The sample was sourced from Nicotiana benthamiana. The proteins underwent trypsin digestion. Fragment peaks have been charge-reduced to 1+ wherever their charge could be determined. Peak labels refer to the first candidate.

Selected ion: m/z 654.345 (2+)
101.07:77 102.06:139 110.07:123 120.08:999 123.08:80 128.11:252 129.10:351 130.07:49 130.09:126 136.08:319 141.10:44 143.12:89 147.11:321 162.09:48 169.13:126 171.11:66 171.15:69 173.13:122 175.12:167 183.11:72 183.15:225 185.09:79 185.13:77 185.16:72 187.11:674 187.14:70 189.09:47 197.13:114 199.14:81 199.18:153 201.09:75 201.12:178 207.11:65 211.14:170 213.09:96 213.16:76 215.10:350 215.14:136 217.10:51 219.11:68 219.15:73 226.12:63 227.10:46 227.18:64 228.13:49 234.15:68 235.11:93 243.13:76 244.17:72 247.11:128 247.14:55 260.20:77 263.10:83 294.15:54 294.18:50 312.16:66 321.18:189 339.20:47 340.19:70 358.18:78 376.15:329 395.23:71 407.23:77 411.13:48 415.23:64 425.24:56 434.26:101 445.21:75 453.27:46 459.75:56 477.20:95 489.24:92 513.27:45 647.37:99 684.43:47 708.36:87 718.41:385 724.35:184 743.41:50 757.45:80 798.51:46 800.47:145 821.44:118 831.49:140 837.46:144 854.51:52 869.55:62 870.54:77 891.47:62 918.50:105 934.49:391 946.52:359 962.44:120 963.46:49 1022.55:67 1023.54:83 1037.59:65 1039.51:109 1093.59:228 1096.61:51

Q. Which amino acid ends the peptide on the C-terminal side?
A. It is lysine (K).

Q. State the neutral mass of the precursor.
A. The m/z less the proton mass (1.00728), all multiplied by 2, is 1306.675 Da.

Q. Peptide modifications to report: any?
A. No, none.

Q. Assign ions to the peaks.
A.
m/z 120.08: imm(F)
m/z 129.10: y1-18
m/z 130.09: y1-17
m/z 147.11: y1
m/z 187.11: a2
m/z 215.10: b2
m/z 234.15: y2
m/z 321.18: y3
m/z 434.26: y4
m/z 477.20: b4
m/z 647.37: y6
m/z 718.41: y7
m/z 831.49: y8
m/z 946.52: y9
m/z 1093.59: y10

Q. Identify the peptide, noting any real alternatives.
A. DVFDIANVLSSK, 0.99

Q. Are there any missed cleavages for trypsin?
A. It has none.

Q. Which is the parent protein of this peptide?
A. Probable 28S rRNA (Cytosine-C(5))-methyltransferase isoform X1 (LOC104222639, A0A1U7W4Q3, Nicotiana sylvestris), residues 87 to 98 (shared; other genes: 3).

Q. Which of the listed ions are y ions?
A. y1, y2, y3, y4, y6, y7, y8, y9 and y10.